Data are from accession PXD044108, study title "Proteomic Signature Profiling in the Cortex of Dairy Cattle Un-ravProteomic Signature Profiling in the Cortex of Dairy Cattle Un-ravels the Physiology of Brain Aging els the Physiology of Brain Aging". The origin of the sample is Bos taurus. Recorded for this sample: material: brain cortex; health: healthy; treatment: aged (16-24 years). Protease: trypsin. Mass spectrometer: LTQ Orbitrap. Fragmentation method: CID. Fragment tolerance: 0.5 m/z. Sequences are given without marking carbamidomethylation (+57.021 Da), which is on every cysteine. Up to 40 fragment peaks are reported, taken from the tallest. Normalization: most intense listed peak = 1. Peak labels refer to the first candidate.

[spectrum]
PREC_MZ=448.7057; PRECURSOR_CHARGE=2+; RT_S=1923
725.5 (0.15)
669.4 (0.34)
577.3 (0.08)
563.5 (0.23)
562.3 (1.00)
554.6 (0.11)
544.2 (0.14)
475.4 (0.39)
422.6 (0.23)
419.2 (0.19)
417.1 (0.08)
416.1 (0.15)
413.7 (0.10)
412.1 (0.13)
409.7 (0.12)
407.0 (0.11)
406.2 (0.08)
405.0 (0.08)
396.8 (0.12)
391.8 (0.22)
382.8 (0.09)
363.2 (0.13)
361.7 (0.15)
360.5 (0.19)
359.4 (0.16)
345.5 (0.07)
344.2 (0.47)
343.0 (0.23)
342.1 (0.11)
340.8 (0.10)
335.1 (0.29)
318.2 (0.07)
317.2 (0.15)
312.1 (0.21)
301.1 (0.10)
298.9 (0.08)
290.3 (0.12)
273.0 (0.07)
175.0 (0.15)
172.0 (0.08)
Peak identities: 175.0 y1 | 312.1 y2 | 475.4 y3 | 562.3 y4 | 725.5 y5 | 363.2 y5++ | 391.8 y6++ | 172.0 b2 | 335.1 b3 | 317.2 b3-H2O | 563.5 y4 M+1
ID: NGYSYHR (0.99)
Chemical formula: C39H53N13O12; Error: +3.5 ppm; Matched intensity: 43%; Bond coverage: 6 of 6; Protein match: Contactin-1 (CNTN1, Q28106); Location: 367-373; Order not shown by the fragments: none